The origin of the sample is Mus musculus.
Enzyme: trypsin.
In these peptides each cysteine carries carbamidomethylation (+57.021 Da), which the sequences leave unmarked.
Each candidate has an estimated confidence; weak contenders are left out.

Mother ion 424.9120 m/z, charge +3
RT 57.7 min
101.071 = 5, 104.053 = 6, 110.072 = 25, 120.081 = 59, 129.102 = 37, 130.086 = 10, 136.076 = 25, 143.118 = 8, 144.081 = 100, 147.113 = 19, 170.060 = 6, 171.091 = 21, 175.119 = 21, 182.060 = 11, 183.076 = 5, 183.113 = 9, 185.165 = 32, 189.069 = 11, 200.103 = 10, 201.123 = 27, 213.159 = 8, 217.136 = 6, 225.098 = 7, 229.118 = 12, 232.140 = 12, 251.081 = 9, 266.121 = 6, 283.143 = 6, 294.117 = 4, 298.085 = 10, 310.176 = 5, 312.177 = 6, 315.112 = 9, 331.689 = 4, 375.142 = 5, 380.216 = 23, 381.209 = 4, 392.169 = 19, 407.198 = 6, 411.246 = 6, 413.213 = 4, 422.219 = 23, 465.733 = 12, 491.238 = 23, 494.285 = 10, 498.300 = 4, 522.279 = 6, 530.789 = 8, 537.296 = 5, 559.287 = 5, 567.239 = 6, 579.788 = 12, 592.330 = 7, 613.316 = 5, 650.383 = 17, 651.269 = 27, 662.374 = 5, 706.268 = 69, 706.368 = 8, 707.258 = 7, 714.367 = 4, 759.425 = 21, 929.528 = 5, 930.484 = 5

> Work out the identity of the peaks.
147.113 = y1 | 662.374 = y5 | 331.689 = y5 2+ | 759.425 = y6 | 380.216 = y6 2+ | 929.528 = y8 | 530.789 = y9 2+ | 213.159 = b2 | 129.102 = y1-H2O | 130.086 = y1-NH3 | 522.279 = y9-NH3 2+ | 185.165 = a2 | 101.071 = immonium Q | 104.053 = immonium M | 110.072 = immonium H

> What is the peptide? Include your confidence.
1. VIMGLPHQHLK - firm, 99%

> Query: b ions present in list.
b2.

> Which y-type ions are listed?
y1, y5, y6, y8 and y9.